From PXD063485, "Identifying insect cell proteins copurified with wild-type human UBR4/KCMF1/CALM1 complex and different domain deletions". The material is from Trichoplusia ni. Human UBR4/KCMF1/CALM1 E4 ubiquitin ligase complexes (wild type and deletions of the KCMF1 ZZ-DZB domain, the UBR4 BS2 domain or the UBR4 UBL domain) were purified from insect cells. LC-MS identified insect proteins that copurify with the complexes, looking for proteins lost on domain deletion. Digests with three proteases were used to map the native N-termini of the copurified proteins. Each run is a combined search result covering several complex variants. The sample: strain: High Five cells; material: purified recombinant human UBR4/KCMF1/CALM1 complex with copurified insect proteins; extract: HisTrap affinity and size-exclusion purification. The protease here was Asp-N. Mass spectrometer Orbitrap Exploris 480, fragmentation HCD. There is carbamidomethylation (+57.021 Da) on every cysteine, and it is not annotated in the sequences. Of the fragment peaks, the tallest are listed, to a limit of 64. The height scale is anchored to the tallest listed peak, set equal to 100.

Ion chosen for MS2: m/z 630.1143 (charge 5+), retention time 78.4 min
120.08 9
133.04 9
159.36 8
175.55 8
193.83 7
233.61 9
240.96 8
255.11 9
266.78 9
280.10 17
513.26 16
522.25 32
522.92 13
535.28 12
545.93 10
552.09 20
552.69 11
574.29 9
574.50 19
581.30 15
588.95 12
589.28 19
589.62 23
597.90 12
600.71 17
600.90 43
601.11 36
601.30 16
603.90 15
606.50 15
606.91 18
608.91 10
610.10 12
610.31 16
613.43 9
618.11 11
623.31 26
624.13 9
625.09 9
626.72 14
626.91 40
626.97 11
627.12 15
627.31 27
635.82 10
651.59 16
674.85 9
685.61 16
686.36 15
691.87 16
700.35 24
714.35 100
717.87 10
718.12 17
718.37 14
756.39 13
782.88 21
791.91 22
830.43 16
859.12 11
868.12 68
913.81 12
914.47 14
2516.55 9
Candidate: DELRAANEREATAHAELAEARALLHQCT (90%)
Mass error: +0.9 ppm
Share of listed intensity explained: 46%
Bonds covered: 10 of 27
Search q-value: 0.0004
Observed mass: 3145.535 Da
Order taken from the database: D1-E2, L3-A13, L17-E19, A20-L23, C27-T28
Marked peaks: y2 +CT at 280.10; y9^2 at 535.28; y12^2 +LAE at 691.87; y13^2 +E at 756.39; y14^2 +A at 791.91; y26^5 at 581.30; b13^2 at 714.35; b14^2 +H at 782.88; b14^3 at 522.25; b15^3 +A at 545.93; b16^3 +E at 588.95; b23^3 at 830.43; b24^3 +L at 868.12; b25^3 +H at 913.81; precursor-NH3^5 at 626.72; imm. C(cam) at 133.04; b16^3 iso1 at 589.28; b16^3 iso2 at 589.62; precursor-NH3^5 iso1 at 626.91; precursor-NH3^5 iso2 at 627.12; precursor-NH3^5 iso3 at 627.31